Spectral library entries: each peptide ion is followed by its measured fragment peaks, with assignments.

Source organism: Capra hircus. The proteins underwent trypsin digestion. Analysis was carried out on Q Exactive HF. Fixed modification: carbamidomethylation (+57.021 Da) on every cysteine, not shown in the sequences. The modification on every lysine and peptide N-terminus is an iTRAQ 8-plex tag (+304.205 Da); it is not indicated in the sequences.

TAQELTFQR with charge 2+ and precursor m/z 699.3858
101.0711/231 Imm-Q
110.0716/67
112.0867/119 Imm-R-NH3
139.0866/80
141.0922/130
141.1042/87
143.0815/64
145.1003/186
147.1087/220
158.0927/116 y1-NH3+
159.1041/106
163.1118/128
165.1181/113
171.0765/153
175.1191/804 y1+
201.1826/325
203.1841/288
205.1908/114
211.1076/62
219.1930/109
221.1295/89
221.1946/129
227.4183/90
231.1146/75
258.1107/66
259.1119/78
268.1385/61
269.1258/124
276.1344/105
286.1514/193 y2-NH3+
305.2106/94 intact tag
329.1502/72
362.2317/154
378.2611/60 a1+
388.2436/248
404.2787/98
406.2586/184 b1+
430.1933/92
450.2466/109 y3+
534.2709/91 y4-NH3+
551.2924/126 y4+
605.3541/143 b3+
647.3526/65 y5-NH3+
664.3800/284 y5+
672.7341/61
734.3895/303 b4+
793.4257/191 y6+
847.4774/76 b5+
921.4831/185 y7+
930.5206/139 b6-H2O+
954.4962/79
992.5164/387 y8+
1049.5392/205
1075.5522/77
1076.5414/71
1093.5660/999
1135.5558/67
1179.5916/83
1233.6512/97
1237.6836/59
1239.6653/119
1251.6602/196
1255.6649/234
1257.6757/183
Reliability: very high

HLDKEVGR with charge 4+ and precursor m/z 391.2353
110.0713/999 Imm-H
121.2776/52
139.0858/60
140.6079/66
141.0923/75
145.1013/82
147.1095/78
153.1081/505
158.0918/56 y1-NH3+
159.1046/65
175.1189/122 y1+
201.1804/74
203.1829/96
221.1951/83
227.4191/109
229.3017/52
274.1871/65
305.2106/70 intact tag
331.2099/74 y3+
342.7662/57
442.2684/97 b1+
446.7845/101 y5++
460.2525/82 y4+
504.2917/124 y6++
588.3484/81
816.4589/80
1005.9106/74
1009.3364/62
Reliability: very high

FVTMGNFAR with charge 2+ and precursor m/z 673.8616
104.0529/87 Imm-M
112.0866/68 Imm-R-NH3
139.0867/40
141.0917/94
143.1106/60
145.1012/104
147.1089/167
149.1167/37
158.0927/102 y1-NH3+
159.1044/92
163.1113/72
175.1192/432 y1+
201.1826/232
203.1837/206
205.1897/58
219.1934/81
221.1944/67
229.1301/75 y2-NH3+
233.0957/46 internal-TM
246.1548/62 y2+
247.1451/46
303.1137/57 internal-MGN
304.2267/57
305.1682/46
305.2098/73 intact tag
319.1398/70 internal-GNF
333.1613/37
348.1924/69
376.1991/44 y3-NH3+
393.2252/41 y3+
404.1607/46 internal-TMGN
404.2787/46
424.2813/138 a1+
451.3116/46
452.2772/379 b1+
490.2440/82 y4-NH3+
507.2698/35 y4+
547.2658/47 y5-NH3+
551.2300/56
551.3464/138 b2+
564.2886/173 y5+
634.3857/56 b3-H2O+
652.3915/77 b3+
695.3306/138 y6+
752.3499/46
779.3531/38 y7-NH3+
796.3770/347 y7+
840.4562/60 b5+
851.4191/40
895.4456/392 y8+
905.4340/81
954.4967/84 b6+
998.4941/58
1024.5077/50
1025.4865/49
1042.5149/999
1126.5325/51
1128.5396/88
1182.6095/47
1186.6219/40
1198.5985/42
1200.6172/183
1204.6207/187
1206.6298/97
Reliability: very high